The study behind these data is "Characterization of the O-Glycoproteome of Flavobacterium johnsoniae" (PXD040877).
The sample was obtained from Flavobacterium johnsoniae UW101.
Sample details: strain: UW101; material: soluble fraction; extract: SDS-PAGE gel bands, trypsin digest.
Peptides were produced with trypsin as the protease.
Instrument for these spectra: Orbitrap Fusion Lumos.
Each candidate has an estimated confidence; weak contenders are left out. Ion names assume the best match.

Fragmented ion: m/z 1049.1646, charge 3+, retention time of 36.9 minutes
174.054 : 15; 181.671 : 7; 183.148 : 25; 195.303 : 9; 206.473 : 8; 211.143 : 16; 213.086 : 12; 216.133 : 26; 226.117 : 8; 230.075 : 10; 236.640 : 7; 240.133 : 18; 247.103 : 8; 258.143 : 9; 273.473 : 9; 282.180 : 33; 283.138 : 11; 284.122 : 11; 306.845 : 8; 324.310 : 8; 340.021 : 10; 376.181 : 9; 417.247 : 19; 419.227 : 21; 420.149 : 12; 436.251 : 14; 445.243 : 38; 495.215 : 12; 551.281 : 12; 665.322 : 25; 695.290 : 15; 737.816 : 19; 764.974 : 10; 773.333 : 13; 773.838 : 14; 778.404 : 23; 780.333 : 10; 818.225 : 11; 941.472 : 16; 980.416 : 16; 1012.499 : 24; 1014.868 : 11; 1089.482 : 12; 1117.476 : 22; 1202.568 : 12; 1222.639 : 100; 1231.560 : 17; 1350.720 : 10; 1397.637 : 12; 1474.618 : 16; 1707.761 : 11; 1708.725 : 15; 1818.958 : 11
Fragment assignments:
183.148 internal-PL-CO
211.143 internal-PL
216.133 internal-SK
230.075 internal-ND
240.133 b2-H2O
258.143 b2
282.180 internal-PLA
419.227 y3-NH3
420.149 internal-NDW[+3.9949]
436.251 y3
445.243 internal-PLAY
495.215 internal-HIED
551.281 y4
665.322 y5
737.816 b12++
773.333 b13++
773.838 b13++ isotope
778.404 y6
780.333 b6
941.472 y7
980.416 b8
1012.499 y8
1089.482 a9
1117.476 b9
1222.639 y10
1350.720 y11
1474.618 b12
1708.725 b14
Best match: KETEYEAEHIEDAYSKPLAYINDW[+3.9949]VK
Certainty: 90%
Molecular formula: C142H209N33O48; Error: -6.6 ppm; Intensity explained: 68%; Protein: Beta-lactamase domain protein (Fjoh_4881, A5FA92); Protein positions: 385-410; Taxon: Flavobacterium johnsoniae; Residues whose order the peaks leave open: K1-E2, T3-E6, A7-E8, I10-D12, P17-L18, W24-K26